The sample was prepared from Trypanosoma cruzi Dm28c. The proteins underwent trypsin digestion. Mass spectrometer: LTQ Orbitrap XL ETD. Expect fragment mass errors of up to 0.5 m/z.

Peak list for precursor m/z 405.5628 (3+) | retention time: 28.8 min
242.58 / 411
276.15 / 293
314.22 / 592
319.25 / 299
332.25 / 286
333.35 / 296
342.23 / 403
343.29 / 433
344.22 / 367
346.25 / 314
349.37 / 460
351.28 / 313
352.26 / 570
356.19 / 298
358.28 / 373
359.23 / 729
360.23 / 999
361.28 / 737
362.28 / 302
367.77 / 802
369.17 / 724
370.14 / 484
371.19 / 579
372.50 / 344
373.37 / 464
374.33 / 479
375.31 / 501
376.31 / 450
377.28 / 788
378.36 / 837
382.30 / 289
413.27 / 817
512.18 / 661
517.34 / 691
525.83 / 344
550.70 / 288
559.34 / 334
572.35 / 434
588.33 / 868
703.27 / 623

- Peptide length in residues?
  11 residues.

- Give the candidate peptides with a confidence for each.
    KVGQVDAQLEK (99%)

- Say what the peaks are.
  {"276.15": "y2", "314.22": "b6++", "352.26": "y6++", "413.27": "b4", "517.34": "y4", "588.33": "y5", "703.27": "y6"}

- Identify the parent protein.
  Uncharacterized protein (TCDM_08432, V5AS97), residues 19 to 29.

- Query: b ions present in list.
  b4 and b6.